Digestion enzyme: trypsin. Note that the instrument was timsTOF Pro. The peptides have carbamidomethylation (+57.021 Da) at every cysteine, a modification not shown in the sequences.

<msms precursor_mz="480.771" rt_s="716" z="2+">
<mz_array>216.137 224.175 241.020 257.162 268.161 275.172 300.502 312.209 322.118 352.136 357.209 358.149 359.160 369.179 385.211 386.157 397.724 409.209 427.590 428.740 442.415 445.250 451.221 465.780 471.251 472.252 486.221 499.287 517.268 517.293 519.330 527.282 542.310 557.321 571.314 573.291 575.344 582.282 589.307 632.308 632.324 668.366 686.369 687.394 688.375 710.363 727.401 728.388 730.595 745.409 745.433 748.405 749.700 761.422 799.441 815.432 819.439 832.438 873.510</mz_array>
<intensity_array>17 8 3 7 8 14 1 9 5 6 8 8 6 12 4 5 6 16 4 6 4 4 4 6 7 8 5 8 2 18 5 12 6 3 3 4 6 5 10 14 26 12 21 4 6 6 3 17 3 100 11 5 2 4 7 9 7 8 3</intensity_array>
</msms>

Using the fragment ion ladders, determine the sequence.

Taking the precursor at m/z 480.771 with its charge of 2+, we get a neutral mass of 959.527 Da.

y series read C-terminus first; origin at water plus a proton (19.018):
y2 275.172: +256.154 = a gap consistent with K + Q
y4 517.293: +242.121 = a gap consistent with E + L/I, or K + N, or N + Q
y5 632.324: +115.031 = D
y6 745.409: +113.085 = L/I
y7 873.510: +128.101 = K
From: last y ion; to: whole peptide (MH+); difference: 87.02 = S

The b ions, taken from the N-terminus, build up from a proton (1.007):
b2 216.137: +215.130 = a gap consistent with K + S
b? 557.321: +341.184 = a stretch that the mass alone does not identify
b? 686.369: +129.048 = E
(MH+ - H2O) less the final b ion: 256.16 = a gap consistent with K + Q

Joining the ladders at b 557.321 and y 517.293: 113.07 = L/I

Together the steps give SKLDLE[256.154 Da], with each open stretch written as its mass. L = Leu or Ile.

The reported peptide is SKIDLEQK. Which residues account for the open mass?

Gap 256.154 -> QK (256.154)
Peptide mass: 959.529 Da (calculated).

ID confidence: very strong, 99%
Ions assigned: [(216.137, "b2+"), (257.162, "y2-H2O+"), (275.172, "y2+"), (428.740, "y7-NH3++"), (472.252, "p-NH3++"), (486.221, "int. DLEQ"), (499.287, "y4-H2O+"), (517.293, "y4+"), (557.321, "b5+"), (632.324, "y5+"), (668.366, "b6-H2O+"), (686.369, "b6+"), (727.401, "y6-H2O+"), (728.388, "y6-NH3+"), (745.409, "y6+"), (873.510, "y7+")]